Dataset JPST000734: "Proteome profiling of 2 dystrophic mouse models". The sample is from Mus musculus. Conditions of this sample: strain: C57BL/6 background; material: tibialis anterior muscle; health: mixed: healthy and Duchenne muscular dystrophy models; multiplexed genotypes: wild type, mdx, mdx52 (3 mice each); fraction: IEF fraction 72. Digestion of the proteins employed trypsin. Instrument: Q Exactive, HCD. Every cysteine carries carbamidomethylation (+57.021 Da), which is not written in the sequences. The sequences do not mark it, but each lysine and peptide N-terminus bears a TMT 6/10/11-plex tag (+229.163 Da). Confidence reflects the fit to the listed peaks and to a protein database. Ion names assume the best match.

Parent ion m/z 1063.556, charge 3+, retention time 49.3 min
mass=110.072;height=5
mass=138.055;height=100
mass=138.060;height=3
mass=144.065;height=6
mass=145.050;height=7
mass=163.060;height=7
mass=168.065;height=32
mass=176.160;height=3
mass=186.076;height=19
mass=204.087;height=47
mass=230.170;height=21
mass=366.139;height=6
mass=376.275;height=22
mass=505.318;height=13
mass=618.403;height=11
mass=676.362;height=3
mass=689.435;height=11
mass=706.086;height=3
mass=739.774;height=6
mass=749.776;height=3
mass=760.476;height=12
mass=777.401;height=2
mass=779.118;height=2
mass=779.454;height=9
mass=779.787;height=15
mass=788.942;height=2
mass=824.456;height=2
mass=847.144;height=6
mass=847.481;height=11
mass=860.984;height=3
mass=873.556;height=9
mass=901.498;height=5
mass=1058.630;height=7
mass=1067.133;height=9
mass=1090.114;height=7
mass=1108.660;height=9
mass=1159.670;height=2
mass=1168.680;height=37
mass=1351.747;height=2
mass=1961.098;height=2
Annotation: 138.06 HexNAc fragment oxonium, 144.07 HexNAc fragment oxonium, 168.07 HexNAc-2H2O oxonium, 186.08 HexNAc-H2O oxonium, 204.09 HexNAc oxonium, 230.17 tag ion, 366.14 HexHexNAc oxonium, 376.28 y1, 505.32 y2, 618.40 y3, 689.44 y4, 760.48 y5, 779.45 Y1+++, 779.79 Y1+++ isotope, 847.14 Y2+++, 847.48 Y2+++ isotope, 873.56 y6, 1067.13 Y0++, 1168.68 Y1++
Top hit: N[+1054.3700]STKEEILAALEK via the M+1 peak
Conf.: fairly confident, 90%
Elemental formula: C126[13C]12H234N21[15N]3O59 | Calculated monoisotopic mass: 3186.6362 Da | Bond coverage: 6 of 12 | Protein match: Prosaposin (Psap, Q61207) | Taxon: Mus musculus | Precursor neutral mass: 3187.646 Da (M+1 peak) | Residues whose order the peaks leave open: N1-I7